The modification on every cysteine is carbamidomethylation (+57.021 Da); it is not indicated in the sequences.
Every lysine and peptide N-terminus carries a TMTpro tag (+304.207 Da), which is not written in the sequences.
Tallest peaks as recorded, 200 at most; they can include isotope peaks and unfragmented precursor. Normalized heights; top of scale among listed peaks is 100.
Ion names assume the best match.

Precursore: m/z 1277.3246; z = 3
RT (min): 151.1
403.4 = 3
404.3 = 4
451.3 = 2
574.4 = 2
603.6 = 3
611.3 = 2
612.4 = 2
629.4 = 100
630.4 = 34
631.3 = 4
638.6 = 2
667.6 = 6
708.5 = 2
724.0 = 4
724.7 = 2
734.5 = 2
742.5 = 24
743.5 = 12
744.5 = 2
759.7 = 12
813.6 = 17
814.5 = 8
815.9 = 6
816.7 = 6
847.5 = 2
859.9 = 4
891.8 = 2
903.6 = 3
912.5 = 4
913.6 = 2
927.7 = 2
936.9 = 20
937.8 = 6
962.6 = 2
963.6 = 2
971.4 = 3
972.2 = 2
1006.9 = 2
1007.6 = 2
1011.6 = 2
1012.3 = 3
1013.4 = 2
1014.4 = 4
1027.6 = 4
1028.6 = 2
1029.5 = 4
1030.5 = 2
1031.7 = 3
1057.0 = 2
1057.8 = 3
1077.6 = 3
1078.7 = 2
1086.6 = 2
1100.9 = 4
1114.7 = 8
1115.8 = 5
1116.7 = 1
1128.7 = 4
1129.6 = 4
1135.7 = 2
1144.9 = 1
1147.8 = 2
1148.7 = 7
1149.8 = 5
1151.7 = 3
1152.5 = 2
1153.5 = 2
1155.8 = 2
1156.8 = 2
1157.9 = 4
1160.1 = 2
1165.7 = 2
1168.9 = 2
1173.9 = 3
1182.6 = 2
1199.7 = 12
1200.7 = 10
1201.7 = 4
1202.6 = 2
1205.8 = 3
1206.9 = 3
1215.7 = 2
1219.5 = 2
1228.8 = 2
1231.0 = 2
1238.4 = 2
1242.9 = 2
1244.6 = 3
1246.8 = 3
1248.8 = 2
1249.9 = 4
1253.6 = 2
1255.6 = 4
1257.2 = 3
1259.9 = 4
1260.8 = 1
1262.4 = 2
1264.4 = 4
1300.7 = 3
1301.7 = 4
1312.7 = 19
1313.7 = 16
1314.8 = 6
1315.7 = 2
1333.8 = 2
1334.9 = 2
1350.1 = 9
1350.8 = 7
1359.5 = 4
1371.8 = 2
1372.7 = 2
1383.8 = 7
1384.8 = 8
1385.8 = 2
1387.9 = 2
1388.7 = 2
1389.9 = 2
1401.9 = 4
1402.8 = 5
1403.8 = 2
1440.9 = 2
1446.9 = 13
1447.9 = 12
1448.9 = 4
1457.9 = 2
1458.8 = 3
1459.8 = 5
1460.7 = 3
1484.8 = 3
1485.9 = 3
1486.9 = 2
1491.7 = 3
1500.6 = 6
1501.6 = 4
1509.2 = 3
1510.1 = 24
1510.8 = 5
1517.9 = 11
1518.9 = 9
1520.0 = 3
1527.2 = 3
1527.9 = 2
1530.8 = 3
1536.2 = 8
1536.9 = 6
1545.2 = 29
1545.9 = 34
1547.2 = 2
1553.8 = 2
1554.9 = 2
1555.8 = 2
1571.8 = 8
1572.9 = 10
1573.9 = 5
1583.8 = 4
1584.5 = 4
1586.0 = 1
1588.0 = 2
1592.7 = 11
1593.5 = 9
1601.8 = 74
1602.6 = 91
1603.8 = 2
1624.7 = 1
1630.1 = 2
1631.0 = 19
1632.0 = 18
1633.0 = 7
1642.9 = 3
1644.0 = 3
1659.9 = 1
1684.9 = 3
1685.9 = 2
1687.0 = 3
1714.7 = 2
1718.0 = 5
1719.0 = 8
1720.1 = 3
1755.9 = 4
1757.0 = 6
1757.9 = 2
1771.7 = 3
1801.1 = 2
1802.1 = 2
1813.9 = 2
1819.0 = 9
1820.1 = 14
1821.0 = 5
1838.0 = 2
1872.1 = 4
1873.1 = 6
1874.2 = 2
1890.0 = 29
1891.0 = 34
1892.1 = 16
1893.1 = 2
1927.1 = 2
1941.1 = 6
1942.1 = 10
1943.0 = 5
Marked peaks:
m/z 403.4: y3
m/z 629.4: y5
m/z 742.5: y6
m/z 813.6: y7
m/z 912.5: y8
m/z 1027.6: y9
m/z 1114.7: y10
m/z 1300.7: y11
m/z 1530.8: y13
m/z 1941.1: y17
m/z 404.3: b1
m/z 574.4: b3
m/z 734.5: b4
m/z 1077.6: b7
m/z 1148.7: b8
m/z 1333.8: b11
m/z 1446.9: b12
m/z 1517.9: b13
m/z 759.7: b13++
m/z 1631.0: b14
m/z 1718.0: b15
m/z 1819.0: b16
m/z 1890.0: b17
m/z 1545.2: b28++
m/z 1601.8: b29++
m/z 1383.8: y12-H2O
m/z 1384.8: y12-NH3
m/z 1755.9: y15-NH3
m/z 1801.1: b16-H2O
m/z 1350.1: b24-H2O++
m/z 630.4: y5 M+1
m/z 743.5: y6 M+1
m/z 814.5: y7 M+1
m/z 913.6: y8 M+1
m/z 1028.6: y9 M+1
m/z 1078.7: b7 M+1
m/z 1115.8: y10 M+1
m/z 1149.8: b8 M+1
m/z 1334.9: b11 M+1
m/z 1385.8: y12-NH3 M+1
m/z 1447.9: b12 M+1
m/z 1518.9: b13 M+1
m/z 1632.0: b14 M+1
m/z 1802.1: b16-H2O M+1
m/z 1891.0: b17 M+1
Shortlist: {"VGLCLDDAGAGLALSTAPALEETWSDVALPELDR": "firm"}
Theoretical neutral mass: 3828.9416 Da
Precursor mass error: +2.7 ppm
Intensity explained: 44%
Bond coverage: 21 of 33
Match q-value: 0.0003
From protein: Pericentrin (PCNT, O95613)
Protein positions: 1187-1220
Precursor neutral mass: 3828.952 Da
Residues the ladder does not order: G2-L3, L5-D7, G9-G11, P18-E21, E22-T23, P30-E31, L32-R34

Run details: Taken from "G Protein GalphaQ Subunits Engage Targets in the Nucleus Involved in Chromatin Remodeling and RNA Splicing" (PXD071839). Sample organism: Homo sapiens. Sample details: strain: HEK293A; material: cells; extract: streptavidin pulldown of biotinylated proteins; multiplexed conditions: Galphaq(Q209L)-TurboID, Galphaq(wild type)-TurboID, TurboID-CaaX control. Proteolytic enzyme: trypsin. Fragment spectra were generated by CID and measured on Orbitrap Fusion. Expect fragment mass errors of up to 0.5 m/z.